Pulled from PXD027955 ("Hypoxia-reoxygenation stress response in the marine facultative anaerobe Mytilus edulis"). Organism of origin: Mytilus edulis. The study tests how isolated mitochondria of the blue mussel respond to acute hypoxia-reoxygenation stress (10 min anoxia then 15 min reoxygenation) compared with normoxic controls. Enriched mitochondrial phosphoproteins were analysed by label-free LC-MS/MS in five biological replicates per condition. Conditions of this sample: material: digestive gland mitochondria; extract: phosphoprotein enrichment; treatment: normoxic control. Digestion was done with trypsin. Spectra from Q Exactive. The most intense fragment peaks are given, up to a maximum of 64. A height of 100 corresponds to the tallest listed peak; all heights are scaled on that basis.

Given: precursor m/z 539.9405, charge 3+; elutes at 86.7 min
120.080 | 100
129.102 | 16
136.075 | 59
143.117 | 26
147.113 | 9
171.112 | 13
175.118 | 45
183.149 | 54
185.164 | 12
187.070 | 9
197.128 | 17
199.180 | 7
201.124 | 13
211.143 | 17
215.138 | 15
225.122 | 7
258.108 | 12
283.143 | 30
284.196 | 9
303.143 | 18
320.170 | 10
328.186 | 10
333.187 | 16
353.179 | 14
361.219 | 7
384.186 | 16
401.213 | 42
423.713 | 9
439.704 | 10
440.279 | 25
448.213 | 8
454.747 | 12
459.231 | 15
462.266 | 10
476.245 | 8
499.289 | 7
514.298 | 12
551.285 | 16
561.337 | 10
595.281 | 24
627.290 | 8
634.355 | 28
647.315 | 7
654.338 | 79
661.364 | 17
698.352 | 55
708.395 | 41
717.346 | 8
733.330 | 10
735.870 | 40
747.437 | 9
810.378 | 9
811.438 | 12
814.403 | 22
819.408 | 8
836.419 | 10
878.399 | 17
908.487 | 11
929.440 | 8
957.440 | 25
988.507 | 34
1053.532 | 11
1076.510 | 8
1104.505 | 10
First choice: FYYRPTEFLPER, probability 99%
Molecular formula: C78H108N18O20
Theoretical neutral mass: 1616.7987 Da
Explained intensity: 47%
Taxon: Mytilus edulis
Neutral mass: 1616.800 Da
Identified fragments: 175.118 (y(1)), 401.213 (y(3)), 514.298 (y(4)), 661.364 (y(5)), 988.507 (y(8)), 654.338 (y(10)^2), 735.870 (y(11)^2), 957.440 (b(7)), 1104.505 (b(8)), 384.186 (y(3)-17), 283.143 (a(2)), 1076.510 (a(8)), 183.149 (internal-LP-28), 211.143 (internal-LP), 320.170 (internal-YR), 120.080 (imm(F)), 136.075 (imm(Y))
Probable co-eluting peptide: AVLVDLEPGTM(ox)DSVR [z=3] - 171.112 (b(2)), 284.196 (b(3)), 361.219 (y(3)), 476.245 (y(4)), 878.399 (y(8))